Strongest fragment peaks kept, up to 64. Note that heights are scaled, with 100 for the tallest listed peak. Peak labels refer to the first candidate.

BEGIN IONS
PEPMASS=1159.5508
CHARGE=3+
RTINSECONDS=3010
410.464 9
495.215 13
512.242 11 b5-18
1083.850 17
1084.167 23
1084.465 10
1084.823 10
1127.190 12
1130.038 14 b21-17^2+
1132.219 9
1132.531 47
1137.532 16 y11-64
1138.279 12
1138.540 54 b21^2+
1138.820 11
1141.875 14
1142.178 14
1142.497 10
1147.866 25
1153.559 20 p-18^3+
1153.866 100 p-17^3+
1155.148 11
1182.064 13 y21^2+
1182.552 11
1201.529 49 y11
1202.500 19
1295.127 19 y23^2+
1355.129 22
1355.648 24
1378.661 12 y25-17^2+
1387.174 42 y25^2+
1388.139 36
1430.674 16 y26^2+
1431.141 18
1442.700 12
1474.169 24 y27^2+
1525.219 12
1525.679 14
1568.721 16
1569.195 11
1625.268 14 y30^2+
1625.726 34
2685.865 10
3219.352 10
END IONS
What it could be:
#1 QVNSTSSPSPEHLLAEDRVLDHAEENNAAM[+15.9949]AK (60%)

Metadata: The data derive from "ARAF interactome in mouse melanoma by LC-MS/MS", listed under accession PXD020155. The sample under study is from Mus musculus. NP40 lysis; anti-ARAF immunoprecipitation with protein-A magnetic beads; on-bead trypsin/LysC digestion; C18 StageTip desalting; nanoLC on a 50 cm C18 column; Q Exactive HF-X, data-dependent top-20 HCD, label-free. Sample details: strain: NRAS-mutated mouse melanoma cells; material: cultured melanoma cells; medium: HAM F-12 with 10% fetal bovine serum; extract: anti-ARAF immunoprecipitation, on-bead tryptic digest. For digestion, trypsin was used. Fragmentation was carried out by HCD, with Q Exactive HF-X as the instrument.